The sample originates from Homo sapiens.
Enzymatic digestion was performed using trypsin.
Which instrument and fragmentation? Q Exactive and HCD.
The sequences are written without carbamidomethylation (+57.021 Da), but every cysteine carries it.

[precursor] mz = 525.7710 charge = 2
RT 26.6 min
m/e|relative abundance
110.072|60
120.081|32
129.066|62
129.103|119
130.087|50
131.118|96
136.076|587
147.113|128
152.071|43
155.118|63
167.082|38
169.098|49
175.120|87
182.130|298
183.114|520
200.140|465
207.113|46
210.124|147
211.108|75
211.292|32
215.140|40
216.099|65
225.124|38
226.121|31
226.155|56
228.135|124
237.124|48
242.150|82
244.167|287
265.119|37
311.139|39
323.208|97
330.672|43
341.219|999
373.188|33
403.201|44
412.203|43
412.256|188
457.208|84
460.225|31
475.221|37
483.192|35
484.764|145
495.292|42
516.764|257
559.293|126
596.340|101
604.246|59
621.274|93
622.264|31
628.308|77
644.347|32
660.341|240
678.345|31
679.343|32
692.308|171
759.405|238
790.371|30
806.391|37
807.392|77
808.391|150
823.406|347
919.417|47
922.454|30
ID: QVYTM(+15.99)APPK
ID confidence: 99%
Could also be: none
Modified residues: oxidation on M5 | Theoretical neutral mass: 1049.5216 Da | Precursor error: +5.6 ppm | Bonds covered: 7 of 8 | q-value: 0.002 | Order not fixed by the main ion series: Q1-V2
Peak annotations: 147.113 y1 +K, 244.167 y2 +P, 341.219 y3 +P, 412.256 y4 +A, 559.293 y5 +M(+15.99), 660.341 y6 +T, 330.672 y6^2, 823.406 y7 +Y, 412.203 y7^2, 228.135 b2 +QV, 129.103 y1-18, 130.087 y1-17, 226.155 y2-18, 323.208 y3-18, 495.292 y5-64, 596.340 y6-64, 759.405 y7-64, 403.201 y7-18^2, 210.124 b2-18, 211.108 b2-17, 373.188 b3-18, 475.221 b4-17, 621.274 b5-18, 622.264 b5-17, 692.308 b6-18, 200.140 a2, 516.764 parent-18^2, 169.098 internal-AP, 237.124 internal-YT-28, 265.119 internal-YT, 483.192 internal-YTM(+15.99)A, 136.076 Y immonium